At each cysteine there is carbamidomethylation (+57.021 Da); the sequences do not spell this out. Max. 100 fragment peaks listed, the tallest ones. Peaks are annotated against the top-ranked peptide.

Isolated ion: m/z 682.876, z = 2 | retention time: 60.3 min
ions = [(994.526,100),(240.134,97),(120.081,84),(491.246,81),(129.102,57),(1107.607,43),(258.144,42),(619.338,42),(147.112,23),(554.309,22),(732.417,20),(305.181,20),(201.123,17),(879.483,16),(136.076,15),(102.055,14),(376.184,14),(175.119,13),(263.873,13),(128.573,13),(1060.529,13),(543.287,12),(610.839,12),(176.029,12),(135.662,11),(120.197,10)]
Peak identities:
| m/z | ion |
|---|---|
| 147.112 | y1 |
| 305.181 | y3 |
| 491.246 | y5 |
| 619.338 | y6 |
| 732.417 | y7 |
| 879.483 | y8 |
| 994.526 | y9 |
| 1107.607 | y10 |
| 554.309 | y10^2+ |
| 610.839 | y11^2+ |
| 258.144 | b3 |
| 129.102 | y1-H2O |
| 240.134 | b3-H2O |
| 201.123 | internal SL |
| 376.184 | internal LDF |
| 102.055 | E immonium |
| 120.081 | F immonium |
Match: GSLLDFLKGETGK (near certain, 99%)
Elemental formula: C61H101N15O20 | Calculated monoisotopic mass: 1363.7347 Da | Share of listed intensity explained: 86% | Cleavages seen: 9 of 12 | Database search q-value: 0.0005 | Protein match: Proto-oncogene tyrosine-protein kinase Src (SRC, P12931) | Residues: 347-359 | Measured neutral mass: 1363.737 Da | Residues whose order the peaks leave open: G1-S2, G9-E10, T11-G12

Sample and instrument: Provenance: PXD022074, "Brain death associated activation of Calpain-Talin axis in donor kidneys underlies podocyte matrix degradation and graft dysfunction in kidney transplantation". Source species: Homo sapiens. Sample details: run type: fraction series; material: kidney cortex biopsy, pooled; fraction: gel slice 12. Proteolysis was carried out with trypsin. Spectra were acquired on Q Exactive HF.